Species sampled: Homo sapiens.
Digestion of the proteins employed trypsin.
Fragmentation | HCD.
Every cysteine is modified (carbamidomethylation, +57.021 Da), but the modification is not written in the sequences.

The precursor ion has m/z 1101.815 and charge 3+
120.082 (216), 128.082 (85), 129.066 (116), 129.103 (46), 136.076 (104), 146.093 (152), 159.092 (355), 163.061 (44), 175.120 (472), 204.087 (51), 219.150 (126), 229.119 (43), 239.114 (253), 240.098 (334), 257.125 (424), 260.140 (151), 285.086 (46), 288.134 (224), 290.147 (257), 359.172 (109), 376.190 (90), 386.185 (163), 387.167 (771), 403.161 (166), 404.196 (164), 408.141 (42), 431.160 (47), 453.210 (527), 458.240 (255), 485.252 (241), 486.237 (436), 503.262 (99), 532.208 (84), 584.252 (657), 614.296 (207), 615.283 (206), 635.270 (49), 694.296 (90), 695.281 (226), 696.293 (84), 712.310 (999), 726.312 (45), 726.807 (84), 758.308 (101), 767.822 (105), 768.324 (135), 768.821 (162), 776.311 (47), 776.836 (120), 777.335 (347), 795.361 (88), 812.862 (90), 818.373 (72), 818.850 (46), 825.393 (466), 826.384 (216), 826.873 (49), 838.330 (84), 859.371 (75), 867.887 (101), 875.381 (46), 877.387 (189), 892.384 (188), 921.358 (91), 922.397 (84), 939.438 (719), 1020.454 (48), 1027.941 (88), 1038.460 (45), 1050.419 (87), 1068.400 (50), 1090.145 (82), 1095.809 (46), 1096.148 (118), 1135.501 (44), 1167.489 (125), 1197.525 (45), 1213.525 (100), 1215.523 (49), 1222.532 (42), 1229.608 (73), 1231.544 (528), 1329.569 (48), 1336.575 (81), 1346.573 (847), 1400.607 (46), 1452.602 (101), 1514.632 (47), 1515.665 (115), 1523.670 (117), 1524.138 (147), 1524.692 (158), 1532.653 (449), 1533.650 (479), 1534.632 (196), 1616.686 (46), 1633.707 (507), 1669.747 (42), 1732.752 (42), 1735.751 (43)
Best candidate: QQFVEYDKNSDDTVTWDEYNIQMYDR with an M+1 precursor (moderate) or QQFVEYDKN[+0.9840]SDDTVTWDEYNIQMYDR (very weak)
Protein: Reticulocalbin-2 (RCN2, Q14257) | Residues: 104-129 | Precursor neutral mass: 3302.423 Da (M+1 peak)
Assignments, assuming the first:
712.310: y5
1346.573: y10
387.167: b3-NH3
939.438: y7
584.252: y4
1231.544: y9
453.210: y3
1633.707: y12
1533.650: y11 M+1
175.120: y1
825.393: y6
1532.653: y11
486.237: b4-NH3
257.125: b2
159.092: immonium W
777.335: b13-H2O++ M+1
240.098: b2-NH3
290.147: y2
239.114: b2-H2O
485.252: b4-H2O
695.281: y5-NH3
288.134: TW internal
120.082: immonium F
614.296: b5-H2O
615.283: b5-NH3
877.387: b15-NH3++
892.384: b7-H2O
403.161: TWD internal
404.196: b3
386.185: b3-H2O
260.140: TW-CO internal
776.836: b13-H2O++
1096.148: parent-NH3+++ M+1
1523.670: y24++
136.076: immonium Y
758.308: y11-NH3++
1452.602: b12-NH3
1213.525: y9-H2O
503.262: b4
376.190: FVE internal
694.296: y5-H2O
1027.941: b17-NH3++
532.208: TWDE internal
726.807: b12-NH3++
1336.575: b11-H2O
431.160: WDE internal
1514.632: y11-H2O
1095.809: parent-NH3+++
1616.686: y12-NH3
726.312: b12-H2O++
1135.501: b9-NH3
229.119: VE internal
1222.532: b10-NH3
408.141: EYD internal
1732.752: y13
1669.747: b14